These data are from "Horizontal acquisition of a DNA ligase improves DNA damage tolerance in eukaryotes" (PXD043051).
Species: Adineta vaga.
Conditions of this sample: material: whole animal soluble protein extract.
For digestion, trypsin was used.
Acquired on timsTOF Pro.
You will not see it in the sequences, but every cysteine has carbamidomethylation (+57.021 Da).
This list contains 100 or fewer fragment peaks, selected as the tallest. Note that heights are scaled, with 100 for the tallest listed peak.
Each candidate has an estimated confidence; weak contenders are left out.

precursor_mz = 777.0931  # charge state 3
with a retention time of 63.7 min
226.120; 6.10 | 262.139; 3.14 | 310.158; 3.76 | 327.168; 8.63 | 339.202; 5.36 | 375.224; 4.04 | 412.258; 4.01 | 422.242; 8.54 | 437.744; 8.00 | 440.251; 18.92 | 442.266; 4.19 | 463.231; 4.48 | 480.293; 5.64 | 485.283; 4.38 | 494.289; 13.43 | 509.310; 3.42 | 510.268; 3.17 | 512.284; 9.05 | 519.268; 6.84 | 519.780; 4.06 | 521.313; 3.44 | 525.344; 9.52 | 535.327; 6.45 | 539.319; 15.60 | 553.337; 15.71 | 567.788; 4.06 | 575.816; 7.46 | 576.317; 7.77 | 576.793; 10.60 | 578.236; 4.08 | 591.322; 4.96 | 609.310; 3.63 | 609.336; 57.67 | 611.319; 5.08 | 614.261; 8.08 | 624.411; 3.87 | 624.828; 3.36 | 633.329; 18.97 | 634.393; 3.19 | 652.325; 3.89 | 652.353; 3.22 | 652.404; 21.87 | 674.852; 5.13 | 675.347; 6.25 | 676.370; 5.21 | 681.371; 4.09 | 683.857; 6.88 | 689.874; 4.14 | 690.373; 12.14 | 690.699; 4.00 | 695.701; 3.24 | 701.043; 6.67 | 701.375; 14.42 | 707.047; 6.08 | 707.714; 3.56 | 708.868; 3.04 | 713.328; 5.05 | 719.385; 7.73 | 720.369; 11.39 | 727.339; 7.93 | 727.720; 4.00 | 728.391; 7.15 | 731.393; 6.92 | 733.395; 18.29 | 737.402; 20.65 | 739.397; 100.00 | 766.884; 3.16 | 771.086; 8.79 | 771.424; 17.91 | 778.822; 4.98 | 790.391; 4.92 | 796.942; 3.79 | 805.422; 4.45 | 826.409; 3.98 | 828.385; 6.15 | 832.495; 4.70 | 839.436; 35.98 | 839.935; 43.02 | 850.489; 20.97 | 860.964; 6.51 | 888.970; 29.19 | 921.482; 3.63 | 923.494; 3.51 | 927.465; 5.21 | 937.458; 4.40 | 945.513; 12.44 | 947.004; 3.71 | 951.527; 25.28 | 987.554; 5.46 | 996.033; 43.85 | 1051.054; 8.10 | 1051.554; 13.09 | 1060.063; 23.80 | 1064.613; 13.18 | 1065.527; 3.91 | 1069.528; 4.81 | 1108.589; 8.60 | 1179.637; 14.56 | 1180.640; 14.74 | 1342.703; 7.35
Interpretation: unassigned